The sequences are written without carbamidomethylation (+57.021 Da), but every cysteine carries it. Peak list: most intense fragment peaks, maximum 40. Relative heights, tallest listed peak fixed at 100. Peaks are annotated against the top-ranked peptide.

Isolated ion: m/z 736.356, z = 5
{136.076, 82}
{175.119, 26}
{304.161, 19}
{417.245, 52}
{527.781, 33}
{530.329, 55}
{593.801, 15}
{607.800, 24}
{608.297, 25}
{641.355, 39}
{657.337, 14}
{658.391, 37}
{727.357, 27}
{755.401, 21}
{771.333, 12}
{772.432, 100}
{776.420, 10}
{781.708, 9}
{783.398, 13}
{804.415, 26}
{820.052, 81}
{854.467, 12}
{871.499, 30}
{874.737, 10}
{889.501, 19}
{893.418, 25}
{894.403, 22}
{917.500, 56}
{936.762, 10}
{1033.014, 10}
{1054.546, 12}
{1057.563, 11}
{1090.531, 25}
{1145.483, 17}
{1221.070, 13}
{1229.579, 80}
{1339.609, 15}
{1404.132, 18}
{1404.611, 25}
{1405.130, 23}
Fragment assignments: 136.08 imm(Y), 175.12 y1, 304.16 y2, 417.25 y3, 527.78 b8++, 530.33 y4, 607.80 b9++, 608.30 b9++ iso1, 641.36 b5, 657.34 b10++, 658.39 y5, 727.36 b17+++, 755.40 y6-NH3, 772.43 y6, 776.42 a6, 781.71 b18+++, 804.42 b6, 820.05 b19+++, 854.47 y7-NH3, 871.50 y7, 889.50 a7, 893.42 b21+++, 917.50 b7, 1033.01 b16++, 1054.55 b8, 1057.56 y9, 1090.53 b17++, 1221.07 b19-NH3++, 1229.58 b19++, 1339.61 b21++, 1404.13 b22++
Possible sequences:
* RAIWNYIHCVFGIRYDDYDYGEVNQLLER - 0.99
Modified residues: only the fixed ones
Cleavages seen: 19 of 28
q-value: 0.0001
Protein: Sestrin-2 (SESN2, P58004)
Protein positions: 391-419
Neutral mass: 3676.744 Da
Order not shown by the fragments: R1-N5, F11-D16

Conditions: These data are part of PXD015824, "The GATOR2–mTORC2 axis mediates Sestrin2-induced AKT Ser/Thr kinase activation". Origin (species): Homo sapiens. Sample details: strain: HepG2; material: cell lysate; extract: anti-Flag pull-down; time: 24 h after adenovirus. Proteolytic enzyme: trypsin. Spectra were acquired by HCD fragmentation; the instrument was Orbitrap Fusion.